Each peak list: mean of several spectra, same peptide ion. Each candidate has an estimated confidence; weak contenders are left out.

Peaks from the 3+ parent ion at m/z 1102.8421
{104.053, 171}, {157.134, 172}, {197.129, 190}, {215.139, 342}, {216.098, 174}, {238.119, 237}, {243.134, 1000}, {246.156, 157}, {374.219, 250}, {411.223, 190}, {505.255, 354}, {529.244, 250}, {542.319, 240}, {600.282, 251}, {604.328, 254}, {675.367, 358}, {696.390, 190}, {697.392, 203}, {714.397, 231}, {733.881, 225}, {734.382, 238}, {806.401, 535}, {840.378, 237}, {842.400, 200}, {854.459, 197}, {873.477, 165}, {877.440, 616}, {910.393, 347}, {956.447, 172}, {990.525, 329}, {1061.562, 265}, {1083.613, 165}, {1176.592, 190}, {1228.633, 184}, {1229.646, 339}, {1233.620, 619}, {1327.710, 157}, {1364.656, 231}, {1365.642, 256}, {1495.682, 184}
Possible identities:
* EAC[+57.0215]PMHLAPTSSTVN[+0.9840]TLMMGDALAMAVMQAR [0.90]
Molecular formula: C136H228N38O45S6; Monoisotopic mass: 3305.5045 Da; Share of listed intensity explained: 51%
Explained peaks:
| m/z | ion |
|---|---|
| 246.156 | y_2 |
| 374.219 | y_3 |
| 505.255 | y_4 |
| 604.328 | y_5 |
| 675.367 | y_6 |
| 806.401 | y_7 |
| 877.440 | y_8 |
| 990.525 | y_9 |
| 1061.562 | y_10 |
| 1176.592 | y_11 |
| 1233.620 | y_12 |
| 1364.656 | y_13 |
| 1495.682 | y_14 |
| 910.393 | b_8 |
| 197.129 | int TL-H2O |
| 215.139 | int TL |
| 104.053 | immonium M |
| 1365.642 | y_13 iso1 |

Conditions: Biological source: Escherichia coli. Spectra were acquired by HCD fragmentation.